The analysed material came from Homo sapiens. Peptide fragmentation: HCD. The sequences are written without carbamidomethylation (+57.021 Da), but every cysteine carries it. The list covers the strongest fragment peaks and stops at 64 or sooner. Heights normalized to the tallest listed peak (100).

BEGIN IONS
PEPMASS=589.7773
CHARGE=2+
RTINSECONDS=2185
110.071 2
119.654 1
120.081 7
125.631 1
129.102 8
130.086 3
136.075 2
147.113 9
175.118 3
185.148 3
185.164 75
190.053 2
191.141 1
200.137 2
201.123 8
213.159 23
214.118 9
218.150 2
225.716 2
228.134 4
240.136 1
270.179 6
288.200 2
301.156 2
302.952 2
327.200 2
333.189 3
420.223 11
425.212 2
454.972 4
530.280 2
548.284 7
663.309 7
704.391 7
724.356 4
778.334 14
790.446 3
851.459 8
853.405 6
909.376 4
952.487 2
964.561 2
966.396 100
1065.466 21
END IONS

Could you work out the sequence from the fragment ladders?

A precursor at m/z 589.7773 with charge 2+ means a neutral mass of 1177.540 Da.

y ladder, read from the C-terminal end, beginning with water plus a proton (19.018):
y1 147.113: +128.095 = K
y2 333.189: +186.076 = W
y3 420.223: +87.034 = S
y4 548.284: +128.061 = Q
y5 663.309: +115.025 = D
y6 778.334: +115.025 = D
y7 909.376: +131.042 = M
y8 966.396: +57.020 = G
y9 1065.466: +99.070 = V
Interval from the last y ion to the full peptide (MH+): 113.08 = L/I

Start at 1.007 (a proton) and follow the b series from the N-terminus:
b2 213.159: +212.152 = a gap that could be L/I + V
b3 270.179: +57.020 = G

This spectrum was matched to IVGMDDQSWK, which has a computed mass of 1177.544 Da. The steps do not tell L from I, so the letters chosen there are not shown by the ladders.

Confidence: 0.99
Fragment ions:
129.102 y1-H2O
130.086 y1-NH3
147.113 y1
185.164 a2
213.159 b2
270.179 b3
333.189 y2
420.223 y3
548.284 y4
663.309 y5
778.334 y6
909.376 y7
966.396 y8
1065.466 y9